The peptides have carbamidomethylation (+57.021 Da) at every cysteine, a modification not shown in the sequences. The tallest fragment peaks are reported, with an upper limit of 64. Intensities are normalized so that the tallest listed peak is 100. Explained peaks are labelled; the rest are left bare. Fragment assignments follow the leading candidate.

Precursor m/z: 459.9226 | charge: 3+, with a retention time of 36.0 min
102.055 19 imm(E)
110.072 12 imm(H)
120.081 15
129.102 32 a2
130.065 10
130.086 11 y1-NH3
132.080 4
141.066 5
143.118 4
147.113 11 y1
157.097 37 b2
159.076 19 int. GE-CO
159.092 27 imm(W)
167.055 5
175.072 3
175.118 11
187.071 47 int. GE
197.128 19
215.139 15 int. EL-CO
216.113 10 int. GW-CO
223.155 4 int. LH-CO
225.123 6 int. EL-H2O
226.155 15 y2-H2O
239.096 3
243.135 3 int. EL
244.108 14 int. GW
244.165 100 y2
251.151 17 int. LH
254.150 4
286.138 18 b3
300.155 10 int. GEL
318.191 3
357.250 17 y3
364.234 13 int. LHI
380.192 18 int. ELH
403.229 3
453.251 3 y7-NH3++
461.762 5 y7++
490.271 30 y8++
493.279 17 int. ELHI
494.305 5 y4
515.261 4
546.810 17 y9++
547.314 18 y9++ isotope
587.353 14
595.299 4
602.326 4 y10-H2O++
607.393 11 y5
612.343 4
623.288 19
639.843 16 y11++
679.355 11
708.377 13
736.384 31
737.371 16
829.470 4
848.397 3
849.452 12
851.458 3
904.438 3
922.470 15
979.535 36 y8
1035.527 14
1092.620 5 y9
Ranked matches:
1. VGELGWELHIPK [0.99]
Modifications: none | Formula: C65H100N16O17 | Share of listed intensity explained: 71% | Bonds covered: 10 of 11 | Source protein: Sarcosine dehydrogenase, mitochondrial (SARDH, Q9UL12) | Position in protein: 730-741

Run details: The sample derives from Homo sapiens. Sample conditions: run type: fraction series; strain: Hep3B; material: cells; health: hepatocellular carcinoma; method: Q Exactive, data-dependent LC-MS/MS; fraction: fraction 10. Spectra were acquired by HCD fragmentation.